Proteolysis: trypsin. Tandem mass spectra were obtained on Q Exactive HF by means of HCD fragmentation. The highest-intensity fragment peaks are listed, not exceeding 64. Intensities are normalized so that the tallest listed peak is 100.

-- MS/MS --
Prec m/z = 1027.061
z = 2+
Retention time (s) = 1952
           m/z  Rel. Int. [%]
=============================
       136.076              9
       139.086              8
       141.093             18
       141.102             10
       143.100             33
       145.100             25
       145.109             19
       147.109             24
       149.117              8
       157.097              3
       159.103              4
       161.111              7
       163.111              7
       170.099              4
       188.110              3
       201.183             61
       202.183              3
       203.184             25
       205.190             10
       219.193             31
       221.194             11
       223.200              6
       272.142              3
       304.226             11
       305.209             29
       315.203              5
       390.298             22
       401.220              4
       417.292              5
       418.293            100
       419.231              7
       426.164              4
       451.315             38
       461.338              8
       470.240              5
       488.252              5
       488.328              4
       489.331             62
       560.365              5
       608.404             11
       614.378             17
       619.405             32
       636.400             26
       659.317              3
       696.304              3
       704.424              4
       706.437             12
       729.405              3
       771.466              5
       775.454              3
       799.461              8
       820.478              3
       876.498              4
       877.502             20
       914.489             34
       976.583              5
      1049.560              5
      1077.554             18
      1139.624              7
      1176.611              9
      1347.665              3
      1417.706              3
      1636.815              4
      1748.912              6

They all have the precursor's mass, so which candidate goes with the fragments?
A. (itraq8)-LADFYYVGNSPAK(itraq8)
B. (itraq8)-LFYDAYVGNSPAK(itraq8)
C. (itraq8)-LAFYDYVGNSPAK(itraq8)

C. Matched ions (b and y): 13 for A, 12 for B and 15 for C.

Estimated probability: 99%
Annotated peaks:
- 136.076: imm Y
- 157.097: int VG
- 305.209: tag ion
- 390.298: a1
- 418.293: b1
- 426.164: int FYD
- 451.315: y1
- 461.338: a2
- 489.331: b2
- 608.404: a3
- 619.405: y3
- 636.400: b3
- 706.437: y4
- 771.466: a4
- 799.461: b4
- 820.478: y5
- 877.502: y6
- 914.489: b5
- 1049.560: a6
- 1077.554: b6
- 1139.624: y8
- 1176.611: b7
- 1347.665: b9
- 1417.706: y10